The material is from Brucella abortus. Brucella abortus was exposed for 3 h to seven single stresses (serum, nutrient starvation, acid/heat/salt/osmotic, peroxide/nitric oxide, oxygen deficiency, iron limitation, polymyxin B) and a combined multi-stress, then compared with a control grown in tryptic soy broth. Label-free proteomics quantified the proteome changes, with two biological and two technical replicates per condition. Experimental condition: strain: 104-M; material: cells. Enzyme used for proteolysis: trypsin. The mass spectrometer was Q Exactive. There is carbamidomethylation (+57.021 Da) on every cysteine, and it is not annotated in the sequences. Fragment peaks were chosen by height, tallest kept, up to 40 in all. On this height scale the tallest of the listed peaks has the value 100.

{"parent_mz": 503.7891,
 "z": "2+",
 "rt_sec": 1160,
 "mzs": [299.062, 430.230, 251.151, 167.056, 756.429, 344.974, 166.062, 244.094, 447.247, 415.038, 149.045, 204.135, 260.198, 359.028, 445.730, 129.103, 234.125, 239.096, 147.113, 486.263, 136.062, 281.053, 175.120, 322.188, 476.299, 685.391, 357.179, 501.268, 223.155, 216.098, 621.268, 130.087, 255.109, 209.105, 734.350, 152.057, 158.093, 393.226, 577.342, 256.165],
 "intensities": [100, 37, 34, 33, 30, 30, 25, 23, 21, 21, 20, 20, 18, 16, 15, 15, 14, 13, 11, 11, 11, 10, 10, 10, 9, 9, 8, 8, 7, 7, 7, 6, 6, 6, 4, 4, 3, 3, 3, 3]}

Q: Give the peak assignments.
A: 129.103 = y1-H2O, 130.087 = y1-NH3, 147.113 = y1, 204.135 = y2, 223.155 = a2, 251.151 = b2, 256.165 = int AAL, 322.188 = b3, 393.226 = b4, 430.230 = y4, 447.247 = y9²⁺, 501.268 = y5, 577.342 = b6, 685.391 = y7, 756.429 = y8

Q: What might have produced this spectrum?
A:
#1 IHAALAPEGK | 0.99

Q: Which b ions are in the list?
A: b2, b3, b4 and b6.

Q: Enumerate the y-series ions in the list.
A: y1, y2, y4, y5, y7, y8 and y9.

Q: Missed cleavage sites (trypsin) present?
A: No site was missed.